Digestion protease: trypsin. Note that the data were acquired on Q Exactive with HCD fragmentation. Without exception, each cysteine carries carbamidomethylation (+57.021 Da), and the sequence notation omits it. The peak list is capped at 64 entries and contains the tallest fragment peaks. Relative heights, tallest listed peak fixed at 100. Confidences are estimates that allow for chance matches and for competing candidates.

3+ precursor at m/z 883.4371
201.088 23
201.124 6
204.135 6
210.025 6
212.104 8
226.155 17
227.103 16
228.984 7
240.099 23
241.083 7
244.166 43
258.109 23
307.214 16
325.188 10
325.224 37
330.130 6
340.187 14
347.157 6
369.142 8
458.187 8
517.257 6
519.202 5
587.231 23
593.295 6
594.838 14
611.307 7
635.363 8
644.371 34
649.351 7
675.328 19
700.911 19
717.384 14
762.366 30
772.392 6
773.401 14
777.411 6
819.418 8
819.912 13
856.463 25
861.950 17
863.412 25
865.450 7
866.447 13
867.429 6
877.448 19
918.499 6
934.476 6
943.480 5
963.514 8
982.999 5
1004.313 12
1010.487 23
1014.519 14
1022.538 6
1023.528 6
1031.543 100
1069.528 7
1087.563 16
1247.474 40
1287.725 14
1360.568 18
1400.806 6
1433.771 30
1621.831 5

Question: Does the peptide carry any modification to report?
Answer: Nope.

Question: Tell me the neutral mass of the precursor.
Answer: By the relation M = (m/z − 1.00728) × 3, M is 2647.289 Da.

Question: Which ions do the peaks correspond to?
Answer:
m/z 204.135: y2 +GK
m/z 649.351: y6
m/z 877.448: y8 +EV
m/z 1433.771: y13
m/z 717.384: y13++
m/z 1621.831: y15 +ST
m/z 861.950: y16++ +T
m/z 918.499: y17++ +L
m/z 982.999: y18++ +E
m/z 1031.543: y19++ +P
m/z 201.088: b2 +AE
m/z 330.130: b3 +E
m/z 458.187: b4 +Q
m/z 587.231: b5 +E
m/z 1022.538: y19-H2O++
m/z 1087.563: y20-NH3++
m/z 340.187: int(PEL)

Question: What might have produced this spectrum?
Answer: AEEQEPELTSTPNFVVEVTKTDGK (99%)

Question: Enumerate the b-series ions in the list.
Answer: b2, b3, b4 and b5.

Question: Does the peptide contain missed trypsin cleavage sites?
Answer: 1 found, after K20.

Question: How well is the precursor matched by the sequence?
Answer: The mass error is +1.1 ppm, as the calculated m/z is 883.4361.

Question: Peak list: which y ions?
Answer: y2, y6, y8, y13, y15, y16, y17, y18 and y19.